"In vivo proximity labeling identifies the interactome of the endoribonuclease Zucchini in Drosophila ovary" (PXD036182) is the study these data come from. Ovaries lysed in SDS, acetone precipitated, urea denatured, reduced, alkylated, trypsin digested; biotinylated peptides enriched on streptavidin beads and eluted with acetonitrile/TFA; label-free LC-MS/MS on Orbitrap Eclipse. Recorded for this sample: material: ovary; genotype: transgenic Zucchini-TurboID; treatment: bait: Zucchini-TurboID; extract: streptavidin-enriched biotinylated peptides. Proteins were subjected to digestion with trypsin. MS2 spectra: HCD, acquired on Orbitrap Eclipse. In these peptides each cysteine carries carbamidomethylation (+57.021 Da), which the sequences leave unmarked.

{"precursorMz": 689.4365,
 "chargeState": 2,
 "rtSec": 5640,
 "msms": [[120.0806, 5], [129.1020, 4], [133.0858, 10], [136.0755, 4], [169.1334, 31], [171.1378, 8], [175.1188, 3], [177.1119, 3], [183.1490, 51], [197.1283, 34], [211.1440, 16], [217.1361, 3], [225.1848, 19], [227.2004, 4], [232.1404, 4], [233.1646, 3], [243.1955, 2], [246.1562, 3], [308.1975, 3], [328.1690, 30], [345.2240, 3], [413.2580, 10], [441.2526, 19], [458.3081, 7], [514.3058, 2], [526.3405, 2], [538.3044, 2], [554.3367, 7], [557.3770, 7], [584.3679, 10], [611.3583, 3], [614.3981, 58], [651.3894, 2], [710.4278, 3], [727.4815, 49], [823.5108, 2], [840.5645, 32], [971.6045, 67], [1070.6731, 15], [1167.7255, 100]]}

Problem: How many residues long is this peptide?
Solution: It contains 13 residues.

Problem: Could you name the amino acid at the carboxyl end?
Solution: Arginine [R].

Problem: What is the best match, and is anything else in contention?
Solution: PIPVMILGVLIGR
ID confidence: 99%

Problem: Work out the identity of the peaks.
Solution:
ion	m/z
PV-CO internal	169.13
y1	175.12
a2	183.15
PV internal	197.13
b2	211.14
y2	232.14
b3	308.20
PVM internal	328.17
y3	345.22
IPVM internal	441.25
y4	458.31
b5	538.30
PVMIL internal	554.34
y5	557.38
y11 2+	584.37
PVMILG internal	611.36
y6	614.40
b6	651.39
y7	727.48
y8	840.56
y9	971.60
y10	1070.67
y11	1167.73

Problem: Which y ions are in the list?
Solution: y1, y2, y3, y4, y5, y6, y7, y8, y9, y10 and y11.